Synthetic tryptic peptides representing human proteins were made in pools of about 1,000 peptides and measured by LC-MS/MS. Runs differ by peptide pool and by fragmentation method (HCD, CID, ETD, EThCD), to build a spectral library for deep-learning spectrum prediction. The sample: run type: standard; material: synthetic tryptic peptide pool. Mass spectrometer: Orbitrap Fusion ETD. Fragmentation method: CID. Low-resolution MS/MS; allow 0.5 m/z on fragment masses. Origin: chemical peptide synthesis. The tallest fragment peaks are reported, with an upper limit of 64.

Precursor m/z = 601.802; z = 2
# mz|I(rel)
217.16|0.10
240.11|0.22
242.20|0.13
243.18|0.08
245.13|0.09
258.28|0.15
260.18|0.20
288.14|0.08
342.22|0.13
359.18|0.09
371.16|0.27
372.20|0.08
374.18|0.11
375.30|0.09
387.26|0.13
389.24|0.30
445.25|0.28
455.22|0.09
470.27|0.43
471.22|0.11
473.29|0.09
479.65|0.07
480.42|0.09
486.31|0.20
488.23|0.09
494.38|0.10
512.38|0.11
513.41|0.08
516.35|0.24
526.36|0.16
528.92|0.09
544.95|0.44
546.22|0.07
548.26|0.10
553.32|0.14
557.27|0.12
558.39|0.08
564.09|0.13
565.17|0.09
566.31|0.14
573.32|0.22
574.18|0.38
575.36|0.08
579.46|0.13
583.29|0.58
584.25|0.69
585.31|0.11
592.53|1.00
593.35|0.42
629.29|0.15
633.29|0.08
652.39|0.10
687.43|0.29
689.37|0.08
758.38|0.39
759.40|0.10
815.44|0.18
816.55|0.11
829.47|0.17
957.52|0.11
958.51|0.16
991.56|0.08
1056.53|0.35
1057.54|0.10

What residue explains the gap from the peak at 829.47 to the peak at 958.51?
The residue matching the gap of 129.04 is glutamate (E), residue mass 129.04.

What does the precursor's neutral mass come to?
Result 1201.589 Da; calc: (m/z − 1.00728) × 2.

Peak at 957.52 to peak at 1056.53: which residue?
That is a gap of 99.01, so it matches valine (V) (residue mass 99.07).

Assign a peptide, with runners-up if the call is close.
DEEAALEQAVK
Confidence: 0.99

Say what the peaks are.
* 574.18 = y5
* 687.43 = y6
* 758.38 = y7
* 829.47 = y8
* 958.51 = y9
* 479.65 = y9++
* 245.13 = b2
* 374.18 = b3
* 516.35 = b5
* 629.29 = b6
* 957.52 = b9
* 1056.53 = b10
* 557.27 = y5-NH3
* 217.16 = a2
* 488.23 = a5
* 445.25 = y4 or b4
* 592.53 = parent-H2O++
* 575.36 = y5 isotope
* 759.40 = y7 isotope
* 1057.54 = b10 isotope

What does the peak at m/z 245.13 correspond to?
m/z 245.13 is assigned as b2, that is, the first 2 residues (DE), charge 1+.

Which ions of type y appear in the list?
y5, y6, y7, y8 and y9.

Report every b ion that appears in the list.
b2, b3, b5, b6, b9 and b10.